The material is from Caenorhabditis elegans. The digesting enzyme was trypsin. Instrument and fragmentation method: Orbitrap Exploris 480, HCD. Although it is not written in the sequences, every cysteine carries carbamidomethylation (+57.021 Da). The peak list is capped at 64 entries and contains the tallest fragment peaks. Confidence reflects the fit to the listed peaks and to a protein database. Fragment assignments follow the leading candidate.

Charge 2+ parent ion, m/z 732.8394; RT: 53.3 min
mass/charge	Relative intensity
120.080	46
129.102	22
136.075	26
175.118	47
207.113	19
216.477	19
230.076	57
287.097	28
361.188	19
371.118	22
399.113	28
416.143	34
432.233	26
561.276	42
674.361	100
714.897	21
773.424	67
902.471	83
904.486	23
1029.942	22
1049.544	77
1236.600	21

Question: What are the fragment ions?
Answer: 674.361 y5; 902.471 y7; 1049.544 y8; 773.424 y6; 230.076 b2; 175.118 y1; 120.080 immonium F; 561.276 y4; 416.143 b4; 287.097 b3; 399.113 b4-NH3; 432.233 y3

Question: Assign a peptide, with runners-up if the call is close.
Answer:
1) DNGEFEVIEAWR | high, 99%